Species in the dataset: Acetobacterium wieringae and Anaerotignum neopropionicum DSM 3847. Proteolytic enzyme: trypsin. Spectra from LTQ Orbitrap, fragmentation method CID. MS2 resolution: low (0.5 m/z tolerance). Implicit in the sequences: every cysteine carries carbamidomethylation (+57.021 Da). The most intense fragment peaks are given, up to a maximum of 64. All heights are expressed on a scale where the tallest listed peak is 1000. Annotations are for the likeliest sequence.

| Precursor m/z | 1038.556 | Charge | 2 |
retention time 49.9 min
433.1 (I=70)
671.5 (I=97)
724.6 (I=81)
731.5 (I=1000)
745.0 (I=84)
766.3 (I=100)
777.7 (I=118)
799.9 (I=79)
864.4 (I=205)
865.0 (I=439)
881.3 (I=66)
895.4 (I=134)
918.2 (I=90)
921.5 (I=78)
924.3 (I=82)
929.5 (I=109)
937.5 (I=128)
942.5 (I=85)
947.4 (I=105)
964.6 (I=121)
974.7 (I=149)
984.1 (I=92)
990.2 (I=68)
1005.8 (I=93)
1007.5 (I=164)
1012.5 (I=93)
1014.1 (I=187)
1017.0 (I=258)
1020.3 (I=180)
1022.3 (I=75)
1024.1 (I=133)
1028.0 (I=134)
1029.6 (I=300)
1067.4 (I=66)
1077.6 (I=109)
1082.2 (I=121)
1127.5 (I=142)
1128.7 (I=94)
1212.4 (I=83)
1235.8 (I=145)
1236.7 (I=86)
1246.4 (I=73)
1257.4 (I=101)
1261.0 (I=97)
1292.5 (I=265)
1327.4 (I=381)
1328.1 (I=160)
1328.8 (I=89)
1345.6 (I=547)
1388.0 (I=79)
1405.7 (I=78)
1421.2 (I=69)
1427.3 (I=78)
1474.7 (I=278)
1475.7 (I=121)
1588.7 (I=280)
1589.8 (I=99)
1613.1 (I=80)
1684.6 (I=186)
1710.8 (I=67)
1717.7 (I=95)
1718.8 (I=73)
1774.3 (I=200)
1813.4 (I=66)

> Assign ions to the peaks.
671.5: b6
731.5: y7
865.0: y17 2+
921.5: y18 2+
942.5: b9
1029.6: precursor-H2O 2+
1077.6: y10
1235.8: y12
1236.7: y12 isotope
1246.4: b12
1292.5: y13
1345.6: b13
1405.7: y14
1613.1: b16
1710.8: y17-H2O

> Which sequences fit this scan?
  SFIPLLIGTGCSVPGIMASR (confidence 99%)

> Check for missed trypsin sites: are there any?
None present.

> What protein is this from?
Ferrous iron transport protein B (feoB, A0ABY6HAG4, Acetobacterium wieringae), residues 395 to 414; number of other genes with the same peptide: 1.